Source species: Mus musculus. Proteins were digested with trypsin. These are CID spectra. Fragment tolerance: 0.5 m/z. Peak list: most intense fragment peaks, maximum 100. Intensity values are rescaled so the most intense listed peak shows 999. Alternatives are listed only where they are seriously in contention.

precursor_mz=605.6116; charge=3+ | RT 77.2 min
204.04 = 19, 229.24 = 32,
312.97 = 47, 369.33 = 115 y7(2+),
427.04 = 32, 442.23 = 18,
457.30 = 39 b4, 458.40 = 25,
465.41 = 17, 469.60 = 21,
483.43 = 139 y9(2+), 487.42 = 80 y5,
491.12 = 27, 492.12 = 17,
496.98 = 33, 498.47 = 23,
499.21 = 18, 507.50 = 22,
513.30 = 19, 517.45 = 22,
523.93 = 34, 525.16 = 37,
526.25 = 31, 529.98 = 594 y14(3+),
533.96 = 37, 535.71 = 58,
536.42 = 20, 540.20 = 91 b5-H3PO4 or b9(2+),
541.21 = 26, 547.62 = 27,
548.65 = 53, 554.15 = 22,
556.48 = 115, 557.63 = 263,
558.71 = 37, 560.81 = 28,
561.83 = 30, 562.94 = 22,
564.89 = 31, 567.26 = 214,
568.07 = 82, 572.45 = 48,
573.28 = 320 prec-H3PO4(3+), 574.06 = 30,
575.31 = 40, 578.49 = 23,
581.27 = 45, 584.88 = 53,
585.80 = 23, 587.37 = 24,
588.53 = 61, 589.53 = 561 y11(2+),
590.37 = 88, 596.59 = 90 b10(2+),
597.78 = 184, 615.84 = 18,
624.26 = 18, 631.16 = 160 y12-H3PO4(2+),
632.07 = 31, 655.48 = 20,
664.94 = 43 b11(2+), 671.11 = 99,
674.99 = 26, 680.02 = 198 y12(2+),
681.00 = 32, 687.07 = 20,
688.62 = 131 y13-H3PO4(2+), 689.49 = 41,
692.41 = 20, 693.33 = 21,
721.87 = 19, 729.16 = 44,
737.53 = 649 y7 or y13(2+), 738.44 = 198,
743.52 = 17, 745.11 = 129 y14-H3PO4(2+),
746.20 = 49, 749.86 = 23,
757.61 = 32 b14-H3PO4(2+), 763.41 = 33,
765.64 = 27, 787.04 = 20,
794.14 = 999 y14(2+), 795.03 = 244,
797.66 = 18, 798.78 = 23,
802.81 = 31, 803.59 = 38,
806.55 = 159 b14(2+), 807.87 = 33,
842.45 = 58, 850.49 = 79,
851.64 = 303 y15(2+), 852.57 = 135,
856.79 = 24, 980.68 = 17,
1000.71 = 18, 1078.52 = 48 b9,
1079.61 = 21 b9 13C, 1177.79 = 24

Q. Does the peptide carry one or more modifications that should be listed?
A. Reportable modification: yes; phosphorylation on T5.

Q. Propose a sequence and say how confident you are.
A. LDIDT[Phospho]PDIDIHGPEGK - high, 99%

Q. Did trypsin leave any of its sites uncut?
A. No.

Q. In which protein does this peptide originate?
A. AHNAK nucleoprotein (Ahnak, E9Q616), residues 4338 to 4353.

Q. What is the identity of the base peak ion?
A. m/z 794.14 corresponds to y14(2+), i.e. the last 14 residues (IDTPDIDIHGPEGK), charge 2+.

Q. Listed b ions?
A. b4, b9, b10, b11 and b14.